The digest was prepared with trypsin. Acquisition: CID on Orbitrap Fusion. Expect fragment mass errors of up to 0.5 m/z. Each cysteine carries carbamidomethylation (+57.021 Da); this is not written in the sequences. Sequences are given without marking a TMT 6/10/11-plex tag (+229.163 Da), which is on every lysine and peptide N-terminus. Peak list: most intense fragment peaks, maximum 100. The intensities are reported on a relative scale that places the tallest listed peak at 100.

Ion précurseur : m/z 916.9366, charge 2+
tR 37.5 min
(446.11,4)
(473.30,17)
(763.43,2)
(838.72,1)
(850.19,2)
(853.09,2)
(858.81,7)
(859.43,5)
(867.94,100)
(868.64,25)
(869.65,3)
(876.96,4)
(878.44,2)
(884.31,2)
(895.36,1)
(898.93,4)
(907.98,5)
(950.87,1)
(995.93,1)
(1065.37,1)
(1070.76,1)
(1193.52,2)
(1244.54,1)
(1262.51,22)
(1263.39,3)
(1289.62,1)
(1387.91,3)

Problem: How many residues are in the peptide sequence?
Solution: 13 residues.

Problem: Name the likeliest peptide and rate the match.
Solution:
#1 TDSTESSGAQS(+79.97)PK (prob. 0.99)

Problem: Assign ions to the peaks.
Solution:
b2+ 446.11
y2+ 473.30
b5+ 763.43
parent-H3PO4++ 867.94
y6-H2O+ 878.44
parent-H2O++ 907.98
b9+ 1065.37
b10+ 1193.52
b11-H3PO4+ 1262.51
b11-H3PO4+ iso1 1263.39
y11-H3PO4+ 1289.62